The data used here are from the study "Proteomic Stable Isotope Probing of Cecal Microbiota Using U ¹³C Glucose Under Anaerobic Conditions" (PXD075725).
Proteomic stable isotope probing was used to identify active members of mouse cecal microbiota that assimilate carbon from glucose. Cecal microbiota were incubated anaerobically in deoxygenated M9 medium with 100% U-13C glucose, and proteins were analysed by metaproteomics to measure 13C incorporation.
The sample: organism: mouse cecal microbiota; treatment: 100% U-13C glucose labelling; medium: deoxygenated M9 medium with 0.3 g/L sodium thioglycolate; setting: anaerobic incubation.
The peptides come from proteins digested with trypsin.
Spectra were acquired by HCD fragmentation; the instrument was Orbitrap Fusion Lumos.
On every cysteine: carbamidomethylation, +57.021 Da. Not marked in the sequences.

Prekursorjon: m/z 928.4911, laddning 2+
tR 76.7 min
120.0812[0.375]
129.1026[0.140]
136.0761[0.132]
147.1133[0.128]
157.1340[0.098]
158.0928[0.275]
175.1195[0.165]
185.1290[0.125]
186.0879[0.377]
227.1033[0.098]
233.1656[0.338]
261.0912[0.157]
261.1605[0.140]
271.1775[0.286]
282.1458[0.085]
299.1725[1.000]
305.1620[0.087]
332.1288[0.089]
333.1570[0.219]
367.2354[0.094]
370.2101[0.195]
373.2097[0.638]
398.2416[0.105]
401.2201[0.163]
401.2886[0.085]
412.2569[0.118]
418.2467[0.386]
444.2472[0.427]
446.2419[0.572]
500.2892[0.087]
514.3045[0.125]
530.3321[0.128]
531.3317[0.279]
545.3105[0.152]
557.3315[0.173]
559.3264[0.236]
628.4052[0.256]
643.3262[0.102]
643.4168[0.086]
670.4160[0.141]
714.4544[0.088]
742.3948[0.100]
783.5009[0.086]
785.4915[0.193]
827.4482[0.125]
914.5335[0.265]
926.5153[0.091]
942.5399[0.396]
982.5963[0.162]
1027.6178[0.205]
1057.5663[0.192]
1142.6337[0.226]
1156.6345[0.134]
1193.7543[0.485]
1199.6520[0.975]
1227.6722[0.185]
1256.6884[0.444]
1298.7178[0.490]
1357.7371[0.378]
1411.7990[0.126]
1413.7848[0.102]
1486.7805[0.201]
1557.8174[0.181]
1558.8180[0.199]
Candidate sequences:
1. NALAETGGDIEAAIEIIR, 99%
Mods: none | Formula: C79H134N22O29 | Calculated mass: 1854.9687 Da | Share of listed intensity explained: 35% | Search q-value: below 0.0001 | Measured neutral mass: 1854.968 Da | Stretches of unproven order: N1-A2, G7-D9
Labelled peaks: y1 175.12 | y3 401.29 | y4 530.33 | y5 643.42 | y6 714.45 | y7 785.49 | y8 914.53 | y9 1027.62 | y12 1256.69 | y13 1357.74 | y14 1486.78 | y15 1557.82 | b2 186.09 | b3 299.17 | b4 370.21 | y16-NH3(2+) 827.45 | b3-NH3 282.15 | a2 158.09 | a3 271.18 | internal AL-CO 157.13 | internal AL 185.13 | y15+i 1558.82